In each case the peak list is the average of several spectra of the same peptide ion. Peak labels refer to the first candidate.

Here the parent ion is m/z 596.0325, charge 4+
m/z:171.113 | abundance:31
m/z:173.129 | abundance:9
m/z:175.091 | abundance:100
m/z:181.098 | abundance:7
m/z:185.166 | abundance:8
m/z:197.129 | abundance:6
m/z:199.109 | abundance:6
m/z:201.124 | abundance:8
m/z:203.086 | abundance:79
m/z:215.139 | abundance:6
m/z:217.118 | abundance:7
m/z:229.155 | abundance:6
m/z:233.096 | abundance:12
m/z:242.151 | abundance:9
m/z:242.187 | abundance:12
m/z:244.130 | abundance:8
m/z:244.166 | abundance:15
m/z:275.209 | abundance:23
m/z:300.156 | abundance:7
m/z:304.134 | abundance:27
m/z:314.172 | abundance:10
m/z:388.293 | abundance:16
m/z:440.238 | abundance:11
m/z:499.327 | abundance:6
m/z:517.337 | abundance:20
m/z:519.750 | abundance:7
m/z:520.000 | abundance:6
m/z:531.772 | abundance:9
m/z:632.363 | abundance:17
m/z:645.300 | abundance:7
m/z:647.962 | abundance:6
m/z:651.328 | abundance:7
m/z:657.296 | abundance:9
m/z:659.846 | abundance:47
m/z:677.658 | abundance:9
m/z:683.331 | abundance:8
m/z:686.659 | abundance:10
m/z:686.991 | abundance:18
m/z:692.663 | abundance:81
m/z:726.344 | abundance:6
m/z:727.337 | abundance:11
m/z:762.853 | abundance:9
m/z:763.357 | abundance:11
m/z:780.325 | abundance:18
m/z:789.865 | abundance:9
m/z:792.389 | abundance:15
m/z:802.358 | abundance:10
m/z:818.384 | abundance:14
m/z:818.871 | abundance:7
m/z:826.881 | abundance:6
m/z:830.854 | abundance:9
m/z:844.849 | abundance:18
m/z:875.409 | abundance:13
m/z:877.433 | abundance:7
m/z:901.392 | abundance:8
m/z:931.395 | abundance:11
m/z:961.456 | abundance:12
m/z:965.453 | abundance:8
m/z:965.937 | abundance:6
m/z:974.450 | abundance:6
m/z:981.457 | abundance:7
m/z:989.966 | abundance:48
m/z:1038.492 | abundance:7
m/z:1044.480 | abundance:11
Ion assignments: 175.09 [a2], 203.09 [b2], 659.85 [y11 2+], 304.13 [b3], 275.21 [y2], 517.34 [y4], 632.36 [y5], 388.29 [y3], 651.33 [y11-NH3 2+], 499.33 [y4-H2O]
Suggested sequence: AMTPGCTVQACGLRDNMDELKK
Probability correct: 0.90
Runners-up: none close
Formula: C96H165N29O33S4 | From protein: Peroxiredoxin Bcp (bcp, P0AE52) | Position in protein: 41-62 | Taxon: Escherichia coli | Order taken from the database: A1-M2, P4-C11, G12-M17

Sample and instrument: The sample is from Escherichia coli. Fragmentation = HCD.